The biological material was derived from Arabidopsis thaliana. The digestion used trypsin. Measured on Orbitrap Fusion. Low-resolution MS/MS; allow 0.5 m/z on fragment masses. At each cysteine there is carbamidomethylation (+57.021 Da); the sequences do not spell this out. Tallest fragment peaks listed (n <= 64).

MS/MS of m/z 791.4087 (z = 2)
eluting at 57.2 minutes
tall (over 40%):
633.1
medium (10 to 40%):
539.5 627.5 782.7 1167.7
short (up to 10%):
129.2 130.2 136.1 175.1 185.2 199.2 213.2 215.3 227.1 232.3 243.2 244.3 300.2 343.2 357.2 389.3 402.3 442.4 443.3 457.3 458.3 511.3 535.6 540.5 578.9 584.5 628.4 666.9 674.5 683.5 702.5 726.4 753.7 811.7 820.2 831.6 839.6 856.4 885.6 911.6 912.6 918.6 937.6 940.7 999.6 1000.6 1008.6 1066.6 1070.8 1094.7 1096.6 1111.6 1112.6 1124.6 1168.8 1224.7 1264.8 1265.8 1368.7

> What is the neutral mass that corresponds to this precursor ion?
Computed: 1580.803 Da. Method: (m/z − 1.00728) × 2.

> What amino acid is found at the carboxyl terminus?
R, arginine.

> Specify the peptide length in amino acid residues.
A total of 16 residues.

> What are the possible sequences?
ESTPPACLVPGAGLGR
Match confidence: 0.99

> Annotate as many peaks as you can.
y(13)++	633.1
y(7)	627.5
y(12)	1167.7
precursor-H2O++	782.7
y(10)	999.6
y(14)++	683.5
b(2)-H2O	199.2
y(9)	839.6
y(7) isotope	628.4
y(13)	1264.8
y(12) isotope	1168.8
y(1)	175.1
y(2)-NH3	215.3
b(9)-H2O	937.6
y(10) isotope	1000.6
b(3)-H2O	300.2
y(2)	232.3
y(4)	402.3
b(8)	856.4
y(11)	1070.8
y(13) isotope	1265.8
y(12)++	584.5

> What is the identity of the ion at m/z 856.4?
That peak, m/z 856.4, is b(8): the first 8 residues (ESTPPACL), charge 1+.

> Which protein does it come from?
carnosine N-methyltransferase (AT9943_LOCUS8260, A0A7G2EGS3), residues 685 to 700; it is shared, with other genes numbering 3.